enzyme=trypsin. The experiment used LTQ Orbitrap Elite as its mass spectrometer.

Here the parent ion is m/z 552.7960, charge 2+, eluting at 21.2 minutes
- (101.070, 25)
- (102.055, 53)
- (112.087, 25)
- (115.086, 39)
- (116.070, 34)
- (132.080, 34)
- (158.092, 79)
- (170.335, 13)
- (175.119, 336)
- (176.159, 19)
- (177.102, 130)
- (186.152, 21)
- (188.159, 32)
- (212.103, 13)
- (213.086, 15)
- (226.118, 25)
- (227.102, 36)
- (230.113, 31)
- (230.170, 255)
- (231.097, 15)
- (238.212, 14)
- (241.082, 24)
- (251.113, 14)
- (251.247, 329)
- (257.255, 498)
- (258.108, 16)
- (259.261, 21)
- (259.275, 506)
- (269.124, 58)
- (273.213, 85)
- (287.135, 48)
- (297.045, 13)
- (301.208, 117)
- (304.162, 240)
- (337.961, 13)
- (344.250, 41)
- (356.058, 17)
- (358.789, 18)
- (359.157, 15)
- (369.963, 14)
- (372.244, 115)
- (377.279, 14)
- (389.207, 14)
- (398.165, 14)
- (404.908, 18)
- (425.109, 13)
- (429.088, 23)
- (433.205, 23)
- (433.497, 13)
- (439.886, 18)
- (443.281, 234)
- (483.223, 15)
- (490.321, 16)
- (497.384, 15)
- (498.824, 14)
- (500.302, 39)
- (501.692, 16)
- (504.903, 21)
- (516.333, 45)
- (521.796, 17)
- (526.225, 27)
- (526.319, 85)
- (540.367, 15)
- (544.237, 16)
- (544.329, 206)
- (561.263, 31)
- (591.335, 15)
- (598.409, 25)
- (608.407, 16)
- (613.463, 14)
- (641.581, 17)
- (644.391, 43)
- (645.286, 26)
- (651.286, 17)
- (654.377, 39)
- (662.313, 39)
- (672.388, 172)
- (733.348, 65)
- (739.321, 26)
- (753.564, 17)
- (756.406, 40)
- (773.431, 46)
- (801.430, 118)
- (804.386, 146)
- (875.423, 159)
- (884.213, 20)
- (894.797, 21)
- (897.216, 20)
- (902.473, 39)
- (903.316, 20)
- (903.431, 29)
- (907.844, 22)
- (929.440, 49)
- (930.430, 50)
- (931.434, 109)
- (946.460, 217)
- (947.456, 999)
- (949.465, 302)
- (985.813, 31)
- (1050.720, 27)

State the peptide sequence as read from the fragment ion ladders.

The precursor, m/z 552.7960 with charge state 2+, has neutral mass 1103.577 Da.

Series: y; read from: C-terminus; start: water plus a proton (19.018):
y1 175.119: +156.101 = R
y2 304.162: +129.043 = E
y3 433.205: +129.043 = E
y4 561.263: +128.058 = Q
y5 662.313: +101.050 = T
y6 733.348: +71.035 = A
y7 804.386: +71.038 = A
Final y -> MH+: 300.20 = A with the terminal +229.16

b-ion series, N-terminus onward, starting at 1.007 (a proton):
b1 301.208: +300.201 = A with the terminal +229.16
b2 372.244: +71.036 = A
b3 443.281: +71.037 = A
b4 544.329: +101.048 = T
b5 672.388: +128.059 = Q
b6 801.430: +129.042 = E
Going from the last b ion to the whole peptide (MH+ minus water): 285.14 = a gap consistent with E + R, or V + W

For the matched peptide, (tmt)-AAATQEER, the calculated mass is 1103.577 Da.

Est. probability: 0.99
Fragment annotation: 101.070 (Imm-Q), 102.055 (Imm-E), 112.087 (Imm-R-NH3), 158.092 (y1-NH3), 175.119 (y1), 230.170 (whole tag), 273.213 (a1), 287.135 (y2-NH3), 301.208 (b1), 304.162 (y2), 344.250 (a2), 359.157 (int. TQE), 372.244 (b2), 433.205 (y3), 443.281 (b3), 516.333 (a4), 526.319 (b4-H2O), 544.237 (y4-NH3), 544.329 (b4), 561.263 (y4), 644.391 (a5), 645.286 (y5-NH3), 654.377 (b5-H2O), 662.313 (y5), 672.388 (b5), 733.348 (y6), 773.431 (a6), 801.430 (b6), 804.386 (y7)